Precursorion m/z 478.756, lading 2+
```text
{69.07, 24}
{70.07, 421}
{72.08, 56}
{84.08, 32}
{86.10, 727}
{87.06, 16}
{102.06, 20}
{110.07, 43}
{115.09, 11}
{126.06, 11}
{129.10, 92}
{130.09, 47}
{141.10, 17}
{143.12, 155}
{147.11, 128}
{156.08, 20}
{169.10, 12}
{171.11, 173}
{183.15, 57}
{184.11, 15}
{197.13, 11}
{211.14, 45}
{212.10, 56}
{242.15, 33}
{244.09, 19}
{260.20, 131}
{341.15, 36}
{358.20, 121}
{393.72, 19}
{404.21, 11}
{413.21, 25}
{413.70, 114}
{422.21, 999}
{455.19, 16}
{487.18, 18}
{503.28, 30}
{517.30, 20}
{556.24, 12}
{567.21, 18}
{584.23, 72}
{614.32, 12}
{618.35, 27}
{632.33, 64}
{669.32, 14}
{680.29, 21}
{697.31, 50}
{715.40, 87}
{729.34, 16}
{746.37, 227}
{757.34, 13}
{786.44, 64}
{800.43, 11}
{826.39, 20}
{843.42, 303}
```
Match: IPNENELK
Posterior probability: 99%
Modifications: none
Backbone bonds with an ion: 6 of 7
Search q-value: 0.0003
Precursor neutral mass: 955.497 Da
Ions assigned: Imm-P (70.07), Imm-K-NH3 (84.08), Imm-L/I (86.10), Imm-N (87.06), Imm-E (102.06), y1-H2O (129.10), y1-NH3 (130.09), y1 (147.11), a2 (183.15), int PN-CO (184.11), b2 (211.14), int PN (212.10), int NE (244.09), y2 (260.20), int PNE (341.15), y7-H2O^2 (413.21), y7-NH3^2 (413.70), y7^2 (422.21), int PNEN (455.19), int NENE (487.18), y4 (503.28), int PNENE (584.23), y5-H2O (614.32), y5 (632.33), a6 (669.32), b6-NH3 (680.29), b6 (697.31), y6-NH3 (729.34), y6 (746.37), y7-NH3 (826.39), y7 (843.42)
Apparently also in the isolation window: AVAPTLQEK/2 at m/z 478.77, with b2 (171.11), b3 (242.15), y3 (404.21), y4 (517.30), y5 (618.35), y6 (715.40), y7 (786.44)

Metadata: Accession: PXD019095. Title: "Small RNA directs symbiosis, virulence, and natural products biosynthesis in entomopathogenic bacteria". The sample originates from Photorhabdus laumondii. Protease for the digest: trypsin. Spectrometer: Q Exactive.